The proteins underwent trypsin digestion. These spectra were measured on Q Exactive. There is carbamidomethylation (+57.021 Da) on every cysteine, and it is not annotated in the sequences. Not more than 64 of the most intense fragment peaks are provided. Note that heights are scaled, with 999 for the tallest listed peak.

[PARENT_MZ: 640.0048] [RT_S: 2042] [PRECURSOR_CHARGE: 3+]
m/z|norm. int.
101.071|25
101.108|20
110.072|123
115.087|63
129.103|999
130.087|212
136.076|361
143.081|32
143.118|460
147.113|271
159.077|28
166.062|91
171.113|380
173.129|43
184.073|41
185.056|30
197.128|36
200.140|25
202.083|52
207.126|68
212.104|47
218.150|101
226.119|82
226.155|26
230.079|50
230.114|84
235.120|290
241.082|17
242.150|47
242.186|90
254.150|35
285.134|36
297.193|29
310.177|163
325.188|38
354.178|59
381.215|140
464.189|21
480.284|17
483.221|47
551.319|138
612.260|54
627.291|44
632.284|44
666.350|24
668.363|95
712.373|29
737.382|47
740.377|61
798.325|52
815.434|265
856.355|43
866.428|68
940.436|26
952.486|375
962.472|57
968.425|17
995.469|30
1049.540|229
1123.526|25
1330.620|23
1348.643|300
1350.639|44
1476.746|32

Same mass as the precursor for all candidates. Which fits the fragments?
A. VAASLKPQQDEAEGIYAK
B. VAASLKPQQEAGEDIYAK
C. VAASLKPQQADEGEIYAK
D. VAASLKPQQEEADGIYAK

(D)

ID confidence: secure
Fragment ions:
147.113: y1
218.150: y2
381.215: y3
551.319: y5
666.350: y6
737.382: y7
866.428: y8
995.469: y9
1123.526: y10
1348.643: y12
1476.746: y13
171.113: b2
242.150: b3
129.103: y1-H2O
130.087: y1-NH3
200.140: y2-H2O
1330.620: y12-H2O
143.118: a2
212.104: int(AAS-H2O)
230.114: int(AAS)
354.178: int(PQQ)
483.221: int(PQQE)
612.260: int(PQQEE)
101.071: Imm-Q
101.108: Imm-K
136.076: Imm-Y
Looks chimeric with: NDPHFSTGLYK (2+, m/z 639.81): b2 230.079, y2 310.177, b4 464.189, y4 480.284, y6 668.363, y7 815.434, y8 952.486, y9 1049.540